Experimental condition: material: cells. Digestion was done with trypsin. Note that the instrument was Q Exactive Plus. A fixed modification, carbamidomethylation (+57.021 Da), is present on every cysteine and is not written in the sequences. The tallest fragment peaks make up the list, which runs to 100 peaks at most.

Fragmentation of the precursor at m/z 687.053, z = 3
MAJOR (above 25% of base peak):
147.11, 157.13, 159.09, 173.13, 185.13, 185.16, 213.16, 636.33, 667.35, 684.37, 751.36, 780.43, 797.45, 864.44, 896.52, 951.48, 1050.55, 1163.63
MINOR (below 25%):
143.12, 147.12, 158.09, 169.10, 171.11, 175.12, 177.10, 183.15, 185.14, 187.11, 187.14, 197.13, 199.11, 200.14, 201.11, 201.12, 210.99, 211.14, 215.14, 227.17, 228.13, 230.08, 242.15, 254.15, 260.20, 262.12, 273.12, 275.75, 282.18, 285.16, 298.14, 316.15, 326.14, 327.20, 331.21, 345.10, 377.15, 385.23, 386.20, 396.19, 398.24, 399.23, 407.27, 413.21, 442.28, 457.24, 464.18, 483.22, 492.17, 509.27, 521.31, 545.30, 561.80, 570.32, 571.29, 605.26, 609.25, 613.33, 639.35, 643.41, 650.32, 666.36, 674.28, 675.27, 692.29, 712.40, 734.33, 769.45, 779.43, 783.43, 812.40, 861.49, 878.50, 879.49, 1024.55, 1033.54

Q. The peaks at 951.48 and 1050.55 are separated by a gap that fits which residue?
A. They sit 99.07 apart, and that matches valine (V) (residue mass 99.07).

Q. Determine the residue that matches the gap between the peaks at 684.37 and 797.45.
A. Here the gap is 113.08, a match for leucine or isoleucine (L/I) with its residue mass of 113.08.

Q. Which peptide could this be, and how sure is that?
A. LASQGLNIVIVSLDDNFLK (99%)

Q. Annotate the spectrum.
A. 147.11 -> y1, 260.20 -> y2, 407.27 -> y3, 521.31 -> y4, 636.33 -> y5, 751.36 -> y6, 864.44 -> y7, 951.48 -> y8, 1050.55 -> y9, 1163.63 -> y10, 185.13 -> b2, 457.24 -> b5, 570.32 -> b6, 684.37 -> b7, 797.45 -> b8, 896.52 -> b9, 734.33 -> y6-NH3, 254.15 -> b3-H2O, 666.36 -> b7-H2O, 667.35 -> b7-NH3, 779.43 -> b8-H2O, 780.43 -> b8-NH3, 878.50 -> b9-H2O, 879.49 -> b9-NH3, 157.13 -> a2, 769.45 -> a8, 143.12 -> internal GL-CO, 169.10 -> internal VS-H2O, 171.11 -> internal GL, 173.13 -> internal SL-CO, 185.16 -> internal IV-CO, 187.11 -> internal VS, 200.14 -> internal LN-CO, 201.12 -> internal SL, 213.16 -> internal IV, 228.13 -> internal LN, 230.08 -> internal DN, 262.12 -> internal NF, 273.12 -> internal SQG, 285.16 -> internal GLN, 298.14 -> internal SLD-H2O, 316.15 -> internal SLD, 327.20 -> internal NIV, 345.10 -> internal DDN, 377.15 -> internal DNF, 386.20 -> internal SQGL, 413.21 -> internal QGLN, 492.17 -> internal DDNF

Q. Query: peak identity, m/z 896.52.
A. m/z 896.52 is labelled b9, which refers to the first 9 residues (LASQGLNIV), charge 1+.

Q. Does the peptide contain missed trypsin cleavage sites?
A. There are none.

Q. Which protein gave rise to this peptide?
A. Uncharacterized protein (PTTT1_LOCUS26271, A0A8J9X5J0), residues 80 to 98.

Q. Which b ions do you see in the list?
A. b2, b5, b6, b7, b8 and b9.